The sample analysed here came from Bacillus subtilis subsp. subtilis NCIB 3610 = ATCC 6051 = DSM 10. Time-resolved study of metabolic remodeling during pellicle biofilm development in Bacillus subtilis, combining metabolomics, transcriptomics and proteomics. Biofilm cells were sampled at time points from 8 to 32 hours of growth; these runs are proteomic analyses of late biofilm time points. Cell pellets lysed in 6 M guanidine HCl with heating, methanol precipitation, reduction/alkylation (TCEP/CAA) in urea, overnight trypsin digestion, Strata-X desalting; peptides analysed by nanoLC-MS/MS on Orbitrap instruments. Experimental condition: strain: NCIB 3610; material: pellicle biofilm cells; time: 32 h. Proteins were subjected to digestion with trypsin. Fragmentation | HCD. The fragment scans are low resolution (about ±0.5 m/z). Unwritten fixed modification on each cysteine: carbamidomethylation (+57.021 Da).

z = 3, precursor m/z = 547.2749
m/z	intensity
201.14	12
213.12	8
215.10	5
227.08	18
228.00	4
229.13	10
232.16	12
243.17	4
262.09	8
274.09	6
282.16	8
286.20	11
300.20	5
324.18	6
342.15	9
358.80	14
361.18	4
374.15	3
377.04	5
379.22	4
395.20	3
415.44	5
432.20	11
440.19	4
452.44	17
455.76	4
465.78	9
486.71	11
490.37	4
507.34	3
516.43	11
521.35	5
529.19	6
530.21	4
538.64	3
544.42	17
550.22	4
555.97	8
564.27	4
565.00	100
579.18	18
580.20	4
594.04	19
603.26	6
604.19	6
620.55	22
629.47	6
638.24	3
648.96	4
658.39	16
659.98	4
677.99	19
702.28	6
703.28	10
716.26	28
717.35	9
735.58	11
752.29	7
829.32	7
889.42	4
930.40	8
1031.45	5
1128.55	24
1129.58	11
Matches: {"GIDPEPTTIHFAEGR": "very strong"}
Modified residues: none; Calculated mass: 1638.8002 Da; Precursor mass error: +1.6 ppm; Matched intensity: 54%; Cleavages seen: 12 of 14; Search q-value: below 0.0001; Measured neutral mass: 1638.803 Da; Order not fixed by the main ion series: G1-I2, G14-R15
Interpreted peaks: 232.16 [y2] | 361.18 [y3] | 432.20 [y4] | 579.18 [y5] | 716.26 [y6] | 358.80 [y6++] | 829.32 [y7] | 415.44 [y7++] | 930.40 [y8] | 465.78 [y8++] | 1031.45 [y9] | 516.43 [y9++] | 1128.55 [y10] | 565.00 [y10++] | 629.47 [y11++] | 677.99 [y12++] | 452.44 [y12+++] | 735.58 [y13++] | 286.20 [b3] | 215.10 [y2-NH3] | 580.20 [y5 iso1] | 717.35 [y6 iso1] | 1129.58 [y10 iso1]